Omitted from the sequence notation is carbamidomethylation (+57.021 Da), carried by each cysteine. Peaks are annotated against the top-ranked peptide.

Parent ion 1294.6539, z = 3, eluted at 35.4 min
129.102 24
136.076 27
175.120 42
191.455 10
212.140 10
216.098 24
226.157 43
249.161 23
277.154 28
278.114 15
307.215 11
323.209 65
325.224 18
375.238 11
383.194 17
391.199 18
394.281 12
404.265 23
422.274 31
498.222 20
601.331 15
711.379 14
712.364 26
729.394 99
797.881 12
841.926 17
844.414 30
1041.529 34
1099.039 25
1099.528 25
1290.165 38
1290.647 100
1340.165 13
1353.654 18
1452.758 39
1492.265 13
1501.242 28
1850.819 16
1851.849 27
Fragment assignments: 136.08 is imm(Y); 175.12 is y1; 249.16 is a2; 277.15 is b2; 323.21 is internal PPK; 325.22 is internal PKV; 375.24 is y3; 383.19 is internal PGLD; 391.20 is b3; 422.27 is internal PPKV; 498.22 is internal PGLDD; 601.33 is y5; 711.38 is y6-18; 712.36 is y6-17; 729.39 is y6; 844.41 is y7; 1041.53 is y18^2+; 1099.04 is y19^2+; 1492.27 is y27-17^2+
Best candidate: IYNTEFNPPKVPGLDDITGEPLVQREDDQPETVR, probability 90%
Mods: none | Calculated monoisotopic mass: 3880.9119 Da | Precursor error: +7.2 ppm | Intensity explained: 52% | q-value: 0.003 | Measured neutral mass: 3880.940 Da | Order not fixed by the main ion series: I1-Y2, T4-D15, I17-D27, P30-E31, T32-V33

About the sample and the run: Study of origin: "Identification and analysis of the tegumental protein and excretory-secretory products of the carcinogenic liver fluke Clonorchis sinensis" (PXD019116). Species listed for the study: Rattus norvegicus and Clonorchis sinensis. Recorded for this sample: time: adult stage. Enzyme: trypsin. The instrument was LTQ Orbitrap Elite.